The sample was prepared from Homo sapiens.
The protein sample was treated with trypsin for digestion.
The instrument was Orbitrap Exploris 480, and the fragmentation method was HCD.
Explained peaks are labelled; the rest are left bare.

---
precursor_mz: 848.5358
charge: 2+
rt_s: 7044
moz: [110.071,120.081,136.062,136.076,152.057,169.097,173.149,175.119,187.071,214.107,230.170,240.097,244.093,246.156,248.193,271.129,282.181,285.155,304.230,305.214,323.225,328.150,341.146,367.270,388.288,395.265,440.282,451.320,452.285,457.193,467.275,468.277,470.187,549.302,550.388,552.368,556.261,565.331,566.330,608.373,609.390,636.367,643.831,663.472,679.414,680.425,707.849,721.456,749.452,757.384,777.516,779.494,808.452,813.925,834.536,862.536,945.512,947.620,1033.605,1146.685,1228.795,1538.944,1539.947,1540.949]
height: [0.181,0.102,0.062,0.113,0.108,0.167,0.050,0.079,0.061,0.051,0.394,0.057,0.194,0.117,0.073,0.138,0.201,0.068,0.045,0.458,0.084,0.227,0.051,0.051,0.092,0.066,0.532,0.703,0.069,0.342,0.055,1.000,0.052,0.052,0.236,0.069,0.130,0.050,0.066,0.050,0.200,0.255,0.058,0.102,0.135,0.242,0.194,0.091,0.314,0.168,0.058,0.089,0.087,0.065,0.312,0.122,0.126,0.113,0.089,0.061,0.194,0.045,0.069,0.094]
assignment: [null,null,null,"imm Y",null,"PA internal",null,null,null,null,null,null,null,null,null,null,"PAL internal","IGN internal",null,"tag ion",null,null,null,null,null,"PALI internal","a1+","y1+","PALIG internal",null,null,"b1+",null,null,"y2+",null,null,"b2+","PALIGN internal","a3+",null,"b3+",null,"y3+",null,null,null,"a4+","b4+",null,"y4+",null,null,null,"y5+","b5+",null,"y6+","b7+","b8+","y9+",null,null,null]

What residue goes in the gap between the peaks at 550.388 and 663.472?
The gap equals 113.084 and corresponds to leucine or isoleucine (L/I), which has a residue mass of 113.084.

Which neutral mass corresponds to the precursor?
By the relation M = (m/z − 1.00728) × 2, M is 1695.057 Da.

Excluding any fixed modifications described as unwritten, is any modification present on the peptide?
Yes; a TMTpro tag on the N-terminus and a TMTpro tag on K10.

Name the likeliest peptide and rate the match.
(tmtpro)-YPALIGNLVK(tmtpro)
Estimated confidence: very high

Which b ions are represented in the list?
b1, b2, b3, b4, b5, b7 and b8.